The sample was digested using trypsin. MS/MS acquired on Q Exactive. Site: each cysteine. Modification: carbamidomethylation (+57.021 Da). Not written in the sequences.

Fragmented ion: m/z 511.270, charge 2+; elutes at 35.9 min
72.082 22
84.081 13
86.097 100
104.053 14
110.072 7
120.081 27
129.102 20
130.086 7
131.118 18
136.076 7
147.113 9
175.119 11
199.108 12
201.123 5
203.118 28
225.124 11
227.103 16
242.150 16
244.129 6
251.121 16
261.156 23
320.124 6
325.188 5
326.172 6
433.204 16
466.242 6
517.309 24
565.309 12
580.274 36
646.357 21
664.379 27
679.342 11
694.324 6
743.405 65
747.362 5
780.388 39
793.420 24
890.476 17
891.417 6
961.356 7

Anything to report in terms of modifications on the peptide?
No, nothing to report.

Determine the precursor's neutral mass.
By the relation M = (m/z − 1.00728) × 2, M is 1020.525 Da.

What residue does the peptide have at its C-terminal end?
Lysine, written K.

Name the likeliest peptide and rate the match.
IQTVFGDNK (prob. 99%)

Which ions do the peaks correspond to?
- imm(V), 72.08
- imm(K-NH3), 84.08
- imm(L/I), 86.10
- imm(F), 120.08
- y1-H2O, 129.10
- y1-NH3, 130.09
- y1, 147.11
- internal TV, 201.12
- b2-NH3, 225.12
- b2, 242.15
- y2-NH3, 244.13
- y2, 261.16
- internal FGD, 320.12
- b3-H2O, 325.19
- b3-NH3, 326.17
- y4, 433.20
- y5, 580.27
- b6, 646.36
- y6, 679.34
- y7, 780.39
- y8-NH3, 891.42

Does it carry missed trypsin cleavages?
No, none.

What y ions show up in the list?
y1, y2, y4, y5, y6 and y7.

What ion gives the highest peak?
What appears at m/z 86.097 is imm(L/I), namely the immonium ion of leucine or isoleucine.

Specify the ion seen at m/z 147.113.
At m/z 147.113: y1, corresponding to the last residue (K), charge 1+.